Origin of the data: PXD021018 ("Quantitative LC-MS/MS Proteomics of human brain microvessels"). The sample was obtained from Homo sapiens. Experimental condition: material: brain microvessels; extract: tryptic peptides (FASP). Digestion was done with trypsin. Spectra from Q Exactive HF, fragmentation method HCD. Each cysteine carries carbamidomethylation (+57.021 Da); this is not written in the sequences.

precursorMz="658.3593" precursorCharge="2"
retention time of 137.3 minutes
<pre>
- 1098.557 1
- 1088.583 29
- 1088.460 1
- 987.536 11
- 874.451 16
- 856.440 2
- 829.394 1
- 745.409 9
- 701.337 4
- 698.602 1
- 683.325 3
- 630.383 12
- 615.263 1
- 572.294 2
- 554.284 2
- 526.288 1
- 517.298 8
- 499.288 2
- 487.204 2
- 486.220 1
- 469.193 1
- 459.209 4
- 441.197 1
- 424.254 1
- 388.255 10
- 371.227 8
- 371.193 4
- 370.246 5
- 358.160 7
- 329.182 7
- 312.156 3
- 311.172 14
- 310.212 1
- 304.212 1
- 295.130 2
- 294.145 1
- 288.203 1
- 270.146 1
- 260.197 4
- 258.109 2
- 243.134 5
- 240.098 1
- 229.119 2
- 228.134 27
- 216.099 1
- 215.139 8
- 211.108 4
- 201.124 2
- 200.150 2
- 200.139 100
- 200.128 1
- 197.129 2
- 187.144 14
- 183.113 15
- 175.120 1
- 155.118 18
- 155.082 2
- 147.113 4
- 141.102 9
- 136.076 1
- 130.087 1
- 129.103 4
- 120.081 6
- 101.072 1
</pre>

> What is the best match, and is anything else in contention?
NITLEDLEQLK [high]

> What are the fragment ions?
imm. Q (101.072), y1-H2O (129.103), y1-NH3 (130.087), y1 (147.113), internal IT-CO (187.144), internal IT-H2O (197.129), a2 (200.139), internal DL-CO (201.124), b2-NH3 (211.108), internal IT (215.139), b2 (228.134), internal DL (229.119), internal EQ-H2O (240.098), internal LE (243.134), internal EQ (258.109), y2 (260.197), b3-H2O (311.172), b3-NH3 (312.156), b3 (329.182), internal LED (358.160), y3-H2O (370.246), internal LEQ (371.193), y3-NH3 (371.227), y3 (388.255), b4-H2O (424.254), internal TLED (459.209), internal DLEQ (486.220), internal EDLE (487.204), y4-H2O (499.288), y4 (517.298), b5-NH3 (554.284), y5 (630.383), y6 (745.409), y7-H2O (856.440), y7 (874.451), y8 (987.536), y9 (1088.583)

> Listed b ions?
b2 and b3.